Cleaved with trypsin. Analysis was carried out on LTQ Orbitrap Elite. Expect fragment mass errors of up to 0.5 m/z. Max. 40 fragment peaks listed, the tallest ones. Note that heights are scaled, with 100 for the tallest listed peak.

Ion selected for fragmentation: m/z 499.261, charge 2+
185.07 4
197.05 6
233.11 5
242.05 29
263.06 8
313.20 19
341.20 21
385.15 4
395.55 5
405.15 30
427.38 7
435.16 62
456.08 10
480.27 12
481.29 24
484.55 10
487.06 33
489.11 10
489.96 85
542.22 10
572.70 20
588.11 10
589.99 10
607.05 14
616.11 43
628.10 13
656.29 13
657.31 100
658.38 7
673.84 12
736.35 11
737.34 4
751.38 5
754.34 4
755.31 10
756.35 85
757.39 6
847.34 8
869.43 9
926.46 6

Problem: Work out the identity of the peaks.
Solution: 427.38 -> y3, 542.22 -> y4, 657.31 -> y5, 756.35 -> y6, 869.43 -> y7, 435.16 -> y7++, 926.46 -> y8, 242.05 -> b3, 341.20 -> b4, 456.08 -> b5, 847.34 -> b8, 313.20 -> a4, 489.96 -> precursor-H2O++, 658.38 -> y5 M+1, 757.39 -> y6 M+1

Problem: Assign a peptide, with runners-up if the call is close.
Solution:
1. AGLVDDFEK[Label:2H(4)] (confident, 99%)

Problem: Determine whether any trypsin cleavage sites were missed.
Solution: Missed cleavages: none.

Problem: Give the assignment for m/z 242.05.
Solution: m/z: 242.05 | Ion: b3 | Description: the first 3 residues (AGL), charge 1+

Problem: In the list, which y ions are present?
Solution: y3, y4, y5, y6, y7 and y8.

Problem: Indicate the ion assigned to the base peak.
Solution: The ion y5 accounts for m/z 657.31: the last 5 residues (DDFEK), charge 1+.